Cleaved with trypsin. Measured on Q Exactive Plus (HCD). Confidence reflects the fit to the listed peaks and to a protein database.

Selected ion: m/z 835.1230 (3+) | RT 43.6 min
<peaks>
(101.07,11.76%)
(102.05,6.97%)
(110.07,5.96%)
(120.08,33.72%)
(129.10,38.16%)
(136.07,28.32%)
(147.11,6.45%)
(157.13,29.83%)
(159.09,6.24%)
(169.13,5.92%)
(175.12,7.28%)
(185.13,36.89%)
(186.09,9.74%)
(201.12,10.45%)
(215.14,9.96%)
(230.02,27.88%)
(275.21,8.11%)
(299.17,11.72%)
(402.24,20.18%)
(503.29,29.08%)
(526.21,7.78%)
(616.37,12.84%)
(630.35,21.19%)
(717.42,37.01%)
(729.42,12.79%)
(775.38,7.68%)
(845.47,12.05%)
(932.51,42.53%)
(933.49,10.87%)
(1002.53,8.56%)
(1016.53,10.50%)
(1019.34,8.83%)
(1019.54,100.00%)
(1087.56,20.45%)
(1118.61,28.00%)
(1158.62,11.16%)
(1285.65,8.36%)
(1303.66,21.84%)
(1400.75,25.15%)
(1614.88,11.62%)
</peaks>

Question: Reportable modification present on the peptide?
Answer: No, none.

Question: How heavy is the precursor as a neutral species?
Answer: (m/z − 1.00728) × 3 = 2502.347 Da.

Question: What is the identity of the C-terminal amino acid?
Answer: R, arginine.

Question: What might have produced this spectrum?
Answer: FGIQALVTGEALGQVSSQTLTNLR - almost certain, 99%

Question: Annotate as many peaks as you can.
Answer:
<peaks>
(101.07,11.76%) [imm. Q]
(102.05,6.97%) [imm. E]
(110.07,5.96%) [?]
(120.08,33.72%) [imm. F]
(129.10,38.16%) [?]
(136.07,28.32%) [?]
(147.11,6.45%) [?]
(157.13,29.83%) [internal-AL-CO]
(159.09,6.24%) [?]
(169.13,5.92%) [?]
(175.12,7.28%) [y1]
(185.13,36.89%) [internal-AL]
(186.09,9.74%) [internal-GQ]
(201.12,10.45%) [internal-VT]
(215.14,9.96%) [internal-TL]
(230.02,27.88%) [?]
(275.21,8.11%) [?]
(299.17,11.72%) [internal-GIQ]
(402.24,20.18%) [y3]
(503.29,29.08%) [y4]
(526.21,7.78%) [?]
(616.37,12.84%) [y5]
(630.35,21.19%) [b6]
(717.42,37.01%) [y6]
(729.42,12.79%) [b7]
(775.38,7.68%) [?]
(845.47,12.05%) [y7]
(932.51,42.53%) [y8]
(933.49,10.87%) [?]
(1002.53,8.56%) [?]
(1016.53,10.50%) [b10]
(1019.34,8.83%) [?]
(1019.54,100.00%) [y9]
(1087.56,20.45%) [b11]
(1118.61,28.00%) [y10]
(1158.62,11.16%) [?]
(1285.65,8.36%) [?]
(1303.66,21.84%) [?]
(1400.75,25.15%) [?]
(1614.88,11.62%) [?]
</peaks>

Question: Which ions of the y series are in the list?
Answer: y1, y3, y4, y5, y6, y7, y8, y9 and y10.

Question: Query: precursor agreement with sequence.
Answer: The m/z should be 835.1220 in theory, so the error is +1.2 ppm.

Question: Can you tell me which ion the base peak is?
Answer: The peak at m/z 1019.54 is the ion y9, which here means the last 9 residues (SSQTLTNLR), charge 1+.

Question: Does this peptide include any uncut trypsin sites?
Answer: There are none.